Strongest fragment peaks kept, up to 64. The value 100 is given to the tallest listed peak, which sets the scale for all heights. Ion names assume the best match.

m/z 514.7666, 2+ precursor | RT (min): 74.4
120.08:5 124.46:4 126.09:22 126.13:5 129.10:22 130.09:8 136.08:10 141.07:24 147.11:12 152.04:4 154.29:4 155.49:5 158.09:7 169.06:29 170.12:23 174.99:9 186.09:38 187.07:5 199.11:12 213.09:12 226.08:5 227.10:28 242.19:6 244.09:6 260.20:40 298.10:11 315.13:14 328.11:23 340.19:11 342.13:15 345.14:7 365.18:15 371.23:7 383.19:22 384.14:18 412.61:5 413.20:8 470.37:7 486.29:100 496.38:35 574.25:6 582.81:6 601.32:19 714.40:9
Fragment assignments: 147.11 (y1) | 260.20 (y2) | 486.29 (y4) | 601.32 (y5) | 186.09 (b2) | 315.13 (b3) | 129.10 (y1-H2O) | 130.09 (y1-NH3) | 242.19 (y2-H2O) | 371.23 (y3-H2O) | 169.06 (b2-NH3) | 298.10 (b3-NH3) | 158.09 (a2) | 199.11 (PE-CO internal) | 213.09 (DP internal) | 226.08 (NE-H2O internal) | 227.10 (PE internal) | 244.09 (NE internal) | 340.19 (PEL internal) | 342.13 (DPE internal)
First choice: ANEIDPELK
Match probability: 0.99
Modifications: none
Calculated mass: 1027.5186 Da
Mass error: +0.1 ppm
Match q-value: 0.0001
Measured neutral mass: 1027.519 Da
Termini: one end was not made by the enzyme

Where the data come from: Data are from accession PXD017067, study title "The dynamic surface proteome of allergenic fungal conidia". Recorded for this sample: strain: CEA10; material: resting conidia. The digest was prepared with trypsin. Instrument = Q Exactive.